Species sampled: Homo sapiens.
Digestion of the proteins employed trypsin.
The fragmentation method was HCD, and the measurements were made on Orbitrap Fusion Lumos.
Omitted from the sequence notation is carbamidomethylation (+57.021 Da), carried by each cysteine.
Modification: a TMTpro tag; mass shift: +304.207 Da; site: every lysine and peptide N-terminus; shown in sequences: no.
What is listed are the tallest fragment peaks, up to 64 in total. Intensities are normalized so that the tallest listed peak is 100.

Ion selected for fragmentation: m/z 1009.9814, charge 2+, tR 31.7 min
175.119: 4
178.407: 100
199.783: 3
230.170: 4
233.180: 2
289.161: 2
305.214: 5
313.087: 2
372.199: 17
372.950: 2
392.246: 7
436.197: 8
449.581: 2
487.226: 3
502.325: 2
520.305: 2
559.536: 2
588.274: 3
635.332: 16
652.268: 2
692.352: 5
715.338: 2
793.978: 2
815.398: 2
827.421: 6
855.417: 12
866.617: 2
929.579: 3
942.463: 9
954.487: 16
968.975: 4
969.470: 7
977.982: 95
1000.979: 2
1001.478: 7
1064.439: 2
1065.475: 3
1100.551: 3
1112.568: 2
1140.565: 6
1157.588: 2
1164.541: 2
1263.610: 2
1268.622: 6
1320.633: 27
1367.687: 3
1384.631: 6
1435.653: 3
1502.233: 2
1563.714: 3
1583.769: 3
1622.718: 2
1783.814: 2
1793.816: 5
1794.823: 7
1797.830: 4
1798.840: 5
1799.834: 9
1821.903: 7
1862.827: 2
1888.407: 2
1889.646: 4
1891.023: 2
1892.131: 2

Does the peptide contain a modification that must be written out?
Yes (oxidation on M12).

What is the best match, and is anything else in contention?
SQDGYVWQVTDM(+15.99)NR (confident, 99%)

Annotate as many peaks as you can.
m/z 977.982: p-CH4SO++
m/z 1320.633: y11-CH4SO
m/z 372.199: y3-CH4SO
m/z 954.487: b6
m/z 635.332: b3
m/z 855.417: b5
m/z 436.197: y3
m/z 1001.478: y8-CH4SO
m/z 392.246: b1
m/z 1384.631: y11
m/z 1268.622: b8
m/z 1140.565: b7
m/z 827.421: a5
m/z 305.214: intact tag
m/z 692.352: b4
m/z 175.119: y1
m/z 1065.475: y8
m/z 1367.687: b9
m/z 588.274: y5-CH4SO
m/z 1583.769: b11
m/z 487.226: y4-CH4SO
m/z 1100.551: y9-CH4SO
m/z 1563.714: y13-CH4SO
m/z 1435.653: y12-CH4SO
m/z 1263.610: y10-CH4SO
m/z 520.305: b2
m/z 1112.568: a7
m/z 815.398: y7-CH4SO
m/z 1000.979: p-H2O++
m/z 1164.541: y9
m/z 289.161: y2
m/z 652.268: y5

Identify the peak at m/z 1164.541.
m/z: 1164.541 | Ion: y9 | Description: the last 9 residues (VWQVTDMNR), charge 1+